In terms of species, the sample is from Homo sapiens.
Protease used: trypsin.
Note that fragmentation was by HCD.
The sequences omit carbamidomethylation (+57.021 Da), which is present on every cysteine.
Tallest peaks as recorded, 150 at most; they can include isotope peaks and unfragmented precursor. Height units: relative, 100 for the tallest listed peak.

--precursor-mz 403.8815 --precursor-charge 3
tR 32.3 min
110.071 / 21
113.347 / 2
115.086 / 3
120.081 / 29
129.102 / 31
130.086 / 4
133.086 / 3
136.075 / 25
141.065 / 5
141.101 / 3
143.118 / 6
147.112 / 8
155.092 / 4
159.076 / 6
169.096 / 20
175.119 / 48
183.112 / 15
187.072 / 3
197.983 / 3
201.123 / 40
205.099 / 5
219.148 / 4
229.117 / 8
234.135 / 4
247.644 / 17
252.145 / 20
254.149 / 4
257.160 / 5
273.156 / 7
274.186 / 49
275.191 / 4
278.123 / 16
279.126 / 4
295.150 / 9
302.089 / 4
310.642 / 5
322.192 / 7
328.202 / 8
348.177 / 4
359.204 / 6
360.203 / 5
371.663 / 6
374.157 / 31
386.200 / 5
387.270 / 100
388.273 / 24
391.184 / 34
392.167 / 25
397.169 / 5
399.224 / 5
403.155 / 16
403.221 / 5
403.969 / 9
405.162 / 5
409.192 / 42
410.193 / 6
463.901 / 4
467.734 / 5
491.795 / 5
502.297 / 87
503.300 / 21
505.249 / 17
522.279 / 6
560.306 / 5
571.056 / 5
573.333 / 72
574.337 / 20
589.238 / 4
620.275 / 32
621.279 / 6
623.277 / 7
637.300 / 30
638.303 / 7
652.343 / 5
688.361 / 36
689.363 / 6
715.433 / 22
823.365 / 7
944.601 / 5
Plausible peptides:
  HR(cit)NLDADLVR (55%)
  HRN(deam)LDADLVR (40%)
Too few site-determining ions to place the modification firmly.
From protein: Putative RNA-binding protein 15B (RBM15B, Q8NDT2); Residues: 520-529; Protein's organism: Homo sapiens
Ion assignments (best match):
387.270  y_3
502.297  y_4
573.333  y_5
274.186  y_2
175.119  y_1
409.192  b_3
201.123  int(LD-CO)
688.361  y_6
391.184  b_3-H2O
620.275  b_5-NH3
637.300  b_5
392.167  b_3-NH3
388.273  y_3 M+1
503.300  y_4 M+1
110.071  imm(H)
574.337  y_5 M+1
505.249  b_4-NH3
278.123  b_2-NH3
295.150  b_2
229.117  int(LD)
638.303  b_5 M+1
823.365  b_7
689.363  y_6 M+1
522.279  b_4
159.076  int(DA-CO)
621.279  b_5-NH3 M+1
410.193  b_3 M+1
399.224  int(ADLV)
310.642  b_5-NH3++
205.099  b_3++
257.160  y_2-NH3
275.191  y_2 M+1
279.126  b_2-NH3 M+1
187.072  int(DA)